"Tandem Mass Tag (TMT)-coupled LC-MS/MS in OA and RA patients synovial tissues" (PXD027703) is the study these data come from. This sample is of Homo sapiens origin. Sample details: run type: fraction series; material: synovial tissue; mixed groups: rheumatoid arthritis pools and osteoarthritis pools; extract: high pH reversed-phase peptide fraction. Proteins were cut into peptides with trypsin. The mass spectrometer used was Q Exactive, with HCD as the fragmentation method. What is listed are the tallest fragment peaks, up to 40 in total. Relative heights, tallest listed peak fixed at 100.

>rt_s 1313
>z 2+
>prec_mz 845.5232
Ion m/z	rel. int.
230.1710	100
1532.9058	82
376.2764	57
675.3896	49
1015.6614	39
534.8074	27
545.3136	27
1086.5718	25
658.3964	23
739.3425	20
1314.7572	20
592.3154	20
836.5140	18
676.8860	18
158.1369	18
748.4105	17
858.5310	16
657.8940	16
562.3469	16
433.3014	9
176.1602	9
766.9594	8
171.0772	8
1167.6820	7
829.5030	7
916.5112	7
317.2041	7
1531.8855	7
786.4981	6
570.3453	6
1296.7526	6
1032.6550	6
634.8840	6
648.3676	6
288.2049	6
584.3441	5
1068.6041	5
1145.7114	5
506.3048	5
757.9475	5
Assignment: [TMT6plex]-SVEIK[TMT6plex]PSDK[TMT6plex]
Posterior probability: 98%
Mods: a TMT 6/10/11-plex tag on the N-terminus, a TMT 6/10/11-plex tag on K5 and a TMT 6/10/11-plex tag on K9
Calculated monoisotopic mass: 1689.0281 Da
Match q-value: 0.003
Source protein: Titin (TTN, Q8WZ42)
Protein positions: 2831-2839
Organism: Homo sapiens
Ion assignments:
whole tag	230.17
b1	317.20
y1	376.28
b3	545.31
b8²⁺	657.89
b4	658.40
y4	675.39
parent-H2O²⁺	836.51
b5	1015.66
y5	1032.66
y6	1145.71
b8-H2O	1296.75
b8	1314.76